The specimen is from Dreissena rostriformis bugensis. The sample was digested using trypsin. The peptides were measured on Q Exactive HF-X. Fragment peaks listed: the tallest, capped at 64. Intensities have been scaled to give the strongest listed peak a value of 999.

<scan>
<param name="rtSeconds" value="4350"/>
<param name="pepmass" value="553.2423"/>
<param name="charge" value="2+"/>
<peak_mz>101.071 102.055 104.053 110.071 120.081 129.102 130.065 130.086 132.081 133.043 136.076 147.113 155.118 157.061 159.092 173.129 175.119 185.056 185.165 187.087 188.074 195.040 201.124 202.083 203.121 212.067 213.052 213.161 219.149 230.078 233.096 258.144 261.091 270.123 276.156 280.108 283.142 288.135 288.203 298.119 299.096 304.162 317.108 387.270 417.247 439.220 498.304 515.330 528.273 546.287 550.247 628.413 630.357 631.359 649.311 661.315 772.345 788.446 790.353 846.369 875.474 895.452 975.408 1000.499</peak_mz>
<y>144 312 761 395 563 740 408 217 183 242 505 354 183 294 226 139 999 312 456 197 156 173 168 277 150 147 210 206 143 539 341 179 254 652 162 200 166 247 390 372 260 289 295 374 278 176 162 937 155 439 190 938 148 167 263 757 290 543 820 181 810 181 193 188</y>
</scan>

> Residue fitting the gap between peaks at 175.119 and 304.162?
The interval measures 129.043 and matches glutamate (E), residue mass 129.043.

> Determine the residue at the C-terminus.
Arginine, symbol R.

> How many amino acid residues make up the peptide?
8 residues in total.

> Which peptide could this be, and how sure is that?
EWEDEIER, confident

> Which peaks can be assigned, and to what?
  102.055 a1
  159.092 Imm-W
  175.119 y1
  288.135 a2
  298.119 b2-H2O
  304.162 y2
  417.247 y3
  528.273 y4-H2O
  546.287 y4
  661.315 y5
  772.345 y6-H2O
  790.353 y6